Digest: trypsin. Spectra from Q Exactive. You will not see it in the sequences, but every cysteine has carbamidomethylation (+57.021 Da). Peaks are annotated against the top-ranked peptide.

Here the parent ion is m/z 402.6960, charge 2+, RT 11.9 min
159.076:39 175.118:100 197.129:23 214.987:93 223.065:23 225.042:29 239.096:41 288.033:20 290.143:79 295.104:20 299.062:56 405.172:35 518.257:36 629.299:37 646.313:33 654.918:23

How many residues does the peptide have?
A total of 7 residues.

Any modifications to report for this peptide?
No modification to report.

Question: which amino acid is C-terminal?
Arginine (R)

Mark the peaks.
159.076 = b2, 175.118 = y1, 290.143 = y2, 405.172 = y3, 518.257 = y4, 646.313 = y5

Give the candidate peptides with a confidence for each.
SAQIDDR (prob. 99%)

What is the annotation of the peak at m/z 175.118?
m/z 175.118, ion y1, the last residue (R), charge 1+.

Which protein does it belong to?
ATP-dependent zinc metalloprotease FtsH (ftsH, P9WQN3), residues 52 to 58.

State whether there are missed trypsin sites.
No.

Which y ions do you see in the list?
y1, y2, y3, y4 and y5.